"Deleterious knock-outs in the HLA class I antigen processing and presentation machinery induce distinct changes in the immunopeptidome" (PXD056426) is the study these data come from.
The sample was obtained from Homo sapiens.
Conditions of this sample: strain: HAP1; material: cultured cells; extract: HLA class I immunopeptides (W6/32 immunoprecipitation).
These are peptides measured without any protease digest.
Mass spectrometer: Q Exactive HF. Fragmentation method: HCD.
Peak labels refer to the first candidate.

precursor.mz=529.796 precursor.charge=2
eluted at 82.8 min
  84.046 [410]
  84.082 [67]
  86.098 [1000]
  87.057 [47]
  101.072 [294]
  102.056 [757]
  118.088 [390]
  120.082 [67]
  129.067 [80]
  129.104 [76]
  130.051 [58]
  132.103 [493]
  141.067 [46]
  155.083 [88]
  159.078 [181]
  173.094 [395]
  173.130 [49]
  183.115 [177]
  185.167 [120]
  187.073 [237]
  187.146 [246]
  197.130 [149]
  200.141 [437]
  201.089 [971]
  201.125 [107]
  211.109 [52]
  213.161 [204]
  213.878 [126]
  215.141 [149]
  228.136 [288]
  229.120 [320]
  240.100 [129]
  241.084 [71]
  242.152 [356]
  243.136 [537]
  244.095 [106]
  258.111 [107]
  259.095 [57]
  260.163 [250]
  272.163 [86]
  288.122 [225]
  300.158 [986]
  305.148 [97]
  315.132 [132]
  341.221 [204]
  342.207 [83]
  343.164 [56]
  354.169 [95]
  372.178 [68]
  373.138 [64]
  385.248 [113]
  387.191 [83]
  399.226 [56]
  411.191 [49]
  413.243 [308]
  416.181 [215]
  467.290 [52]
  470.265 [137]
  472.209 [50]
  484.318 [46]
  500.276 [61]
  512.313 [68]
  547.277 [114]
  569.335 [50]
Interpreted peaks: y1 at 132.103; y2 at 260.163; y5 at 547.277; b2 at 201.089; b3 at 300.158; b4 at 413.243; b5 at 512.313; y2-18 at 242.152; y2-17 at 243.136; y3-17 at 372.178; a2 at 173.094; a3 at 272.163; a4 at 385.248; a5 at 484.318; int TGE at 288.122; int GEQ at 315.132; int EVL at 342.207; int VTGE at 387.191; int TGEQ at 416.181; E-18 immonium at 84.046; L/I immonium at 86.098; Q immonium at 101.072; E immonium at 102.056
Suggested sequence: AEVLVTGEQL (0.99)
Mods: none; Molecular formula: C46H79N11O17; Bond coverage: 6 of 9; Source protein: DEP domain-containing mTOR-interacting protein (DEPTOR, Q8TB45); Location: 31-40; Measured neutral mass: 1057.577 Da; Stretches of unproven order: A1-E2, T6-E8